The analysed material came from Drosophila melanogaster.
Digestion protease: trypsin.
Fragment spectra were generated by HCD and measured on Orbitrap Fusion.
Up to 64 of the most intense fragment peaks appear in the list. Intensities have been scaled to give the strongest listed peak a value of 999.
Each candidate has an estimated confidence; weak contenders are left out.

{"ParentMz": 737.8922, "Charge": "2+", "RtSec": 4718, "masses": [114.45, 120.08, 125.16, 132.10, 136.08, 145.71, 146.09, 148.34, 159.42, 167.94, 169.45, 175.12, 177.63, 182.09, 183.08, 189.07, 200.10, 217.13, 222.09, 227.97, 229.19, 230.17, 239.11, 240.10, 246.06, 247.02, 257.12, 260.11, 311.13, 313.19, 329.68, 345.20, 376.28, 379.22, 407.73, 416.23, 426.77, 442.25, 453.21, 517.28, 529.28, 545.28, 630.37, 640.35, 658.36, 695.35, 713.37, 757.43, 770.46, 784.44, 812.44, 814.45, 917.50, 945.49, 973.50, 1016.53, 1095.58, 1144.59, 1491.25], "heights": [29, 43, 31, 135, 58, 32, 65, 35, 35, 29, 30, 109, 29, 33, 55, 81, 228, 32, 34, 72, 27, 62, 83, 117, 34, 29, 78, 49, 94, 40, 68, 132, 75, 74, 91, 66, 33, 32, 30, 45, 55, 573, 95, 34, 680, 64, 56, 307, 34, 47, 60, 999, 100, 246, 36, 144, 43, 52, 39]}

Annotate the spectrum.
y1 (132.10) | internal GM (189.07) | internal AQ (200.10) | tag ion (230.17) | internal QQ (257.12) | internal GMA (260.11) | y3-H2O (313.19) | b1 (345.20) | b2 (416.23) | a3 (517.28) | b3 (545.28) | a4 (630.37) | b4-H2O (640.35) | b4 (658.36) | b5 (757.43) | b6 (814.45) | a7 (917.50) | b7 (945.49) | b8 (1016.53) | b9 (1144.59)

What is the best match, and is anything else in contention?
(tmt)-DAEIVGMAQQAL
Confidence: 99%

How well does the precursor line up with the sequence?
The mass error is -0.1 ppm, as the calculated m/z is 737.8923.

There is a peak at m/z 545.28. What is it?
It is b3 at m/z 545.28: the first 3 residues (DAE), charge 1+.

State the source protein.
Myosin heavy chain, non-muscle (zip, Q99323), residues 709 to 720; the same sequence is also encoded elsewhere (other genes: 2).

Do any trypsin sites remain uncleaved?
Missed sites: 0.